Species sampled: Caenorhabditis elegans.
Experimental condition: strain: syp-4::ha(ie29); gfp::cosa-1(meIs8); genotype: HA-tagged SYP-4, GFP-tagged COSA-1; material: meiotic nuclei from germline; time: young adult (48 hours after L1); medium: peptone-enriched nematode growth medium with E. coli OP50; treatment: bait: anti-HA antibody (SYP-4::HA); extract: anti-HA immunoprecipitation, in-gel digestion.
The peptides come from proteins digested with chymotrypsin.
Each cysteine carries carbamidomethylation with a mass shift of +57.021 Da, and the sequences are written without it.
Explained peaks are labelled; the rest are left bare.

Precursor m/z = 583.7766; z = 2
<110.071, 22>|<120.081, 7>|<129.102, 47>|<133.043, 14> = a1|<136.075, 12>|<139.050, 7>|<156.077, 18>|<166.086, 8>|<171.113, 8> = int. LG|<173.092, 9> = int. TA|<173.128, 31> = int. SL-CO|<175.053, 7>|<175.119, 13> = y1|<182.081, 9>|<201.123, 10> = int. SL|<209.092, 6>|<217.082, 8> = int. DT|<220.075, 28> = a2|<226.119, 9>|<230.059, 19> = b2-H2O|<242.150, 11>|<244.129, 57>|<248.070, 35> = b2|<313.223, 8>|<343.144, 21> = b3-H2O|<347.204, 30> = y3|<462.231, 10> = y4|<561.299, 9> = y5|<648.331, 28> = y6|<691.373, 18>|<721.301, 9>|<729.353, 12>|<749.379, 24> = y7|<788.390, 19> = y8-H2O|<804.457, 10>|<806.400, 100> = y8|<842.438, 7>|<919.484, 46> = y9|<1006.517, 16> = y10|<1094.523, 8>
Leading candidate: CSLGTSVDTAR
Match confidence: 99%
PTMs: only the fixed ones
Error: -0.9 ppm
Intensity explained: 62%
Cleavages seen: 9 of 10
From protein: Acetyl-CoA hydrolase (acer-1, Q18599)
Protein positions: 163-173
Organism: Caenorhabditis elegans
Specificity: one end was not made by the enzyme
Order taken from the database: T9-A10